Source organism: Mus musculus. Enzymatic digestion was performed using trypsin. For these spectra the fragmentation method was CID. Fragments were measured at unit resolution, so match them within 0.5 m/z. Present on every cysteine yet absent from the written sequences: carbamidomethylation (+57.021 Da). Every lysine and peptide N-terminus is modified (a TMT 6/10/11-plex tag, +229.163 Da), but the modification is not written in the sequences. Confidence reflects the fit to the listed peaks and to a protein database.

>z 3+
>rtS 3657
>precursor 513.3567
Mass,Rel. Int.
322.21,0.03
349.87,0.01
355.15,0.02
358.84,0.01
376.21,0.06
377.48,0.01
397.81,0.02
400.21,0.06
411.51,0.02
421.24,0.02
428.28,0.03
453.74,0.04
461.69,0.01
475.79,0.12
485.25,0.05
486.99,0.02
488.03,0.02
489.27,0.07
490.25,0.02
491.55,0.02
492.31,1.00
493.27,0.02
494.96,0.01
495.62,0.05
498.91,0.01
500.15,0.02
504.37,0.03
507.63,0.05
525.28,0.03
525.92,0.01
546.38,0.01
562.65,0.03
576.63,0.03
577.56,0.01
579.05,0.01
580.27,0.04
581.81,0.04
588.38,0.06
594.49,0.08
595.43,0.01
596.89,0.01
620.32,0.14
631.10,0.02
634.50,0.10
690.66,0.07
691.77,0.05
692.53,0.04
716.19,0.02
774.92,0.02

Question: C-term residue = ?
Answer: Lysine, written K.

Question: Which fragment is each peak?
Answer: 376.21 [y1], 489.27 [y2], 588.38 [y3], 475.79 [b6^2], 525.28 [b7^2], 581.81 [b8^2], 490.25 [y2 13C]

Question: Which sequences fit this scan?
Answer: RPLLIQVLK, probability 0.99

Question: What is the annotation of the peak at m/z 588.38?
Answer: The ion y3 accounts for m/z 588.38: the last 3 residues (VLK), charge 1+.